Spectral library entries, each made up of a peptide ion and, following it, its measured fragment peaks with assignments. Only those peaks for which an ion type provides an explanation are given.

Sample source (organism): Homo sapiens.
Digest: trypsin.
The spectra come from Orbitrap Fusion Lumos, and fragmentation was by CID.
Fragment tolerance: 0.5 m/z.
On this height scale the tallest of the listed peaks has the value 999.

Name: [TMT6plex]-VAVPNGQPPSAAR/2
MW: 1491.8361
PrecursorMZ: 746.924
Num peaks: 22
301.2 70 a1
329.1 158 b1
372.1 36 a2
400.1 459 b2
401.1 58 b2+i
471.1 106 a3
499.2 634 b3
500.1 96 b3+i
538.1 45 y11-18(2+)
598.1 190 y6
599.3 42 y6+i
710.2 27 b5
783.3 26 y8
895.3 189 b7
896.3 74 b7+i
977.3 36 y10-17
994.3 999 y10
995.4 339 y10+i
1093.3 110 y11
1094.4 40 y11+i
1164.3 195 y12
1165.3 136 y12+i
How sure: 99%